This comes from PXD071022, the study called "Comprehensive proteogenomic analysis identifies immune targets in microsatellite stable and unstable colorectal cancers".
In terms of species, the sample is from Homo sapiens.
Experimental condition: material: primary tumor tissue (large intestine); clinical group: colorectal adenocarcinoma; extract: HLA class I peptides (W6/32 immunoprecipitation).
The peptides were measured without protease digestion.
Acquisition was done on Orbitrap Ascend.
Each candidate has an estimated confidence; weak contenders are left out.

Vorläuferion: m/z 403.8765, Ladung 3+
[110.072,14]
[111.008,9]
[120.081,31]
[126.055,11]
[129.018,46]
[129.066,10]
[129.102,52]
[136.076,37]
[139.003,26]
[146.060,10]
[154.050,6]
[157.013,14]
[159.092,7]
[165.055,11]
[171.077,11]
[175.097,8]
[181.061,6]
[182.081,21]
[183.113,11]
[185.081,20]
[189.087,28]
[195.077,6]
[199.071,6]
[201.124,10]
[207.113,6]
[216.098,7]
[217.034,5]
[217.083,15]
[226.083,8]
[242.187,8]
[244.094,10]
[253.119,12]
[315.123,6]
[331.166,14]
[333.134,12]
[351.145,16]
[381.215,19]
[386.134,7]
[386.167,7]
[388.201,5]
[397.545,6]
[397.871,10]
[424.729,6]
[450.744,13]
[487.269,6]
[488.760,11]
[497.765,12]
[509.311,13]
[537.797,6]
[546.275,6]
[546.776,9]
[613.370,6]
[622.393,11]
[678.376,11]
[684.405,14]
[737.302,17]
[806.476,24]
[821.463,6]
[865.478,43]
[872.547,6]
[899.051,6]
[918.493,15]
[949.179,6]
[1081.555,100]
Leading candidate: GASENELKKAY
Probability correct: 0.99
Chemical formula: C52H84N14O19; Error: +3.3 ppm; Organism: Homo sapiens; Precursor neutral mass: 1208.608 Da; Order not shown by the fragments: G1-A2, N5-E6
Assignments: 182.081: y1, 253.119: y2, 381.215: y3, 509.311: y4, 622.393: y5, 865.478: y7, 497.765: y8++, 1081.555: y9, 129.066: b2, 216.098: b3, 424.729: y7-NH3++, 488.760: y8-H2O++, 397.871: precursor-H2O+++, 136.076: Y immonium